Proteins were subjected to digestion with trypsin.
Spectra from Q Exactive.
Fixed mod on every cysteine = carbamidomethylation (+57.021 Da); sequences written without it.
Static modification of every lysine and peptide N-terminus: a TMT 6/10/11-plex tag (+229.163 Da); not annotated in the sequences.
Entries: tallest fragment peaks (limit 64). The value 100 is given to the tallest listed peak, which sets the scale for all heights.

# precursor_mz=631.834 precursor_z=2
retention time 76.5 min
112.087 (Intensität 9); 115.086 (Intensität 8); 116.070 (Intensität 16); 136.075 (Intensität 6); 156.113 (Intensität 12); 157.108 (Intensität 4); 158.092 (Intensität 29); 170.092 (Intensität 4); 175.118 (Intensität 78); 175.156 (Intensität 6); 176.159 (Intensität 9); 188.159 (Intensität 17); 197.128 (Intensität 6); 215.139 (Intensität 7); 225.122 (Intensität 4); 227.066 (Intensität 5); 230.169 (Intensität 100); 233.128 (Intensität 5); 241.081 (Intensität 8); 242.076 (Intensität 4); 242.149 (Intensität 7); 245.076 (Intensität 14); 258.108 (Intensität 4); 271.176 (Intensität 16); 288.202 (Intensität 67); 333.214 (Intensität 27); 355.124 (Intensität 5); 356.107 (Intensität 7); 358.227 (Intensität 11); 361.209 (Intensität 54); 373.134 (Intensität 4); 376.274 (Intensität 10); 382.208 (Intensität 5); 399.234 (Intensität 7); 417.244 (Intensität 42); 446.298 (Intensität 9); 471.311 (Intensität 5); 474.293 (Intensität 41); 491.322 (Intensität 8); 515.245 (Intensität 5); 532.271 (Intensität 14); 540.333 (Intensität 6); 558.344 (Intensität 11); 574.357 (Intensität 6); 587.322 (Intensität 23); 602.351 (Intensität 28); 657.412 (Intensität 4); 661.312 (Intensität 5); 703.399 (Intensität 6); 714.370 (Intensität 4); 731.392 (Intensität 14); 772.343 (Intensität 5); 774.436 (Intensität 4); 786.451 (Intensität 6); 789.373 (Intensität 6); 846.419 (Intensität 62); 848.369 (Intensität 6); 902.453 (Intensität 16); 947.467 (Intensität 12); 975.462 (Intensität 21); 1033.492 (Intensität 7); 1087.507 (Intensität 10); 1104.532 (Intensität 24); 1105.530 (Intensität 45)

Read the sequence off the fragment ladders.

Taking the precursor at m/z 631.834 with its charge of 2+, we get a neutral mass of 1261.653 Da.

The y series is read from the C-terminus and starts from water plus a proton (19.018):
y1 175.118: +156.100 = R
y2 288.202: +113.084 = L/I
y3 417.244: +129.042 = E
y4 532.271: +115.027 = D
y5 661.312: +129.041 = E
y6 789.373: +128.061 = Q
y7 902.453: +113.080 = L/I
Whole peptide (MH+) minus the last y ion: 360.21 = M with the terminal +229.16

b ladder from the N-terminus, baseline proton = 1.007:
b1 361.209: +360.202 = M with the terminal +229.16
b2 474.293: +113.084 = L/I
b3 602.351: +128.058 = Q
b4 731.392: +129.041 = E
b5 846.419: +115.027 = D
b6 975.462: +129.043 = E
Step from the last b ion to MH+ less water: 269.19 = tentatively L/I + R, order unknown

The match is MLQEDELR (calculated mass 1261.654 Da). These steps cannot tell L from I.

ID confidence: 0.99
What each peak is:
230.169,cleaved tag
175.118,y(1)
288.202,y(2)
846.419,b(5)
361.209,b(1)
417.244,y(3)
474.293,b(2)
158.092,y(1)-NH3
602.351,b(3)
333.214,a(1)
975.462,b(6)
271.176,y(2)-NH3
902.453,y(7)
731.392,b(4)
245.076,ED internal
532.271,y(4)
947.467,a(6)
446.298,a(2)
112.087,imm. R-NH3
242.149,LQ internal
399.234,y(3)-H2O
703.399,a(4)
789.373,y(6)
574.357,a(3)
227.066,ED-H2O internal
772.343,y(6)-NH3
661.312,y(5)
515.245,y(4)-NH3
355.124,QED-H2O internal
373.134,QED internal
258.108,QE internal
157.108,y(1)-H2O
714.370,b(4)-NH3